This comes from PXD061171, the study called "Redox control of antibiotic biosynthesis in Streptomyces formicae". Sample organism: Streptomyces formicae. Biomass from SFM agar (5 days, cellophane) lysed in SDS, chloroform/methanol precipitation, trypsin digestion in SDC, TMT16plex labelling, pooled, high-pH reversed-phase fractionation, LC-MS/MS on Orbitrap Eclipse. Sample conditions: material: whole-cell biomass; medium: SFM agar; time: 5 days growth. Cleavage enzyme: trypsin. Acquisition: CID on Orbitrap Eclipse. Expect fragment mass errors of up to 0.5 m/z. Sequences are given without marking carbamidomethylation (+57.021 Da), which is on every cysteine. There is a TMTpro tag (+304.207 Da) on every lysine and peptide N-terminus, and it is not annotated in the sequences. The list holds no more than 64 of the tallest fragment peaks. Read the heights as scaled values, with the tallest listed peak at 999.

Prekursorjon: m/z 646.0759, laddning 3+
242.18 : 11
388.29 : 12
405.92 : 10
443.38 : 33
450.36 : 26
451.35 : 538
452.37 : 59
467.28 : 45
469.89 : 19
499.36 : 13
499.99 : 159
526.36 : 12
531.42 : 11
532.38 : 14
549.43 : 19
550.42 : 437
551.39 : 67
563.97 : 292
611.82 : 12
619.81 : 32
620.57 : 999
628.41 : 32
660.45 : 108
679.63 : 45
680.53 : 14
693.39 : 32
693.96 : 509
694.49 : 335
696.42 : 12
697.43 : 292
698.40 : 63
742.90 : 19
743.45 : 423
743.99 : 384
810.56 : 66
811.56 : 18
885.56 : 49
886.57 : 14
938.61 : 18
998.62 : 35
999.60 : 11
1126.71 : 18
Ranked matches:
1. LLEPQLQLFVK (confidence 99%)
Modified residues: only the fixed ones; Chemical formula: C80[13C]14H156N16[15N]4O22; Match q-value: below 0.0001; Source protein: Transcriptional regulator, TetR family (KY5_2280c, A0A291Q6X3); Protein positions: 142-152; Organism: Streptomyces formicae; Stretches of unproven order: L1-L2, P4-Q5
Ions assigned:
242.18 : 11 (?)
388.29 : 12 (?)
405.92 : 10 (?)
443.38 : 33 (b_5++)
450.36 : 26 (?)
451.35 : 538 (y_1)
452.37 : 59 (y_1 13C)
467.28 : 45 (?)
469.89 : 19 (?)
499.36 : 13 (?)
499.99 : 159 (b_6++)
526.36 : 12 (?)
531.42 : 11 (b_2)
532.38 : 14 (?)
549.43 : 19 (?)
550.42 : 437 (y_2)
551.39 : 67 (y_2 13C)
563.97 : 292 (b_7++)
611.82 : 12 (?)
619.81 : 32 (?)
620.57 : 999 (b_8++)
628.41 : 32 (?)
660.45 : 108 (b_3)
679.63 : 45 (?)
680.53 : 14 (?)
693.39 : 32 (?)
693.96 : 509 (b_9++)
694.49 : 335 (?)
696.42 : 12 (?)
697.43 : 292 (y_3)
698.40 : 63 (y_3 13C)
742.90 : 19 (?)
743.45 : 423 (b_10++)
743.99 : 384 (?)
810.56 : 66 (y_4)
811.56 : 18 (y_4 13C)
885.56 : 49 (b_5)
886.57 : 14 (b_5 13C)
938.61 : 18 (y_5)
998.62 : 35 (b_6)
999.60 : 11 (b_6 13C)
1126.71 : 18 (b_7)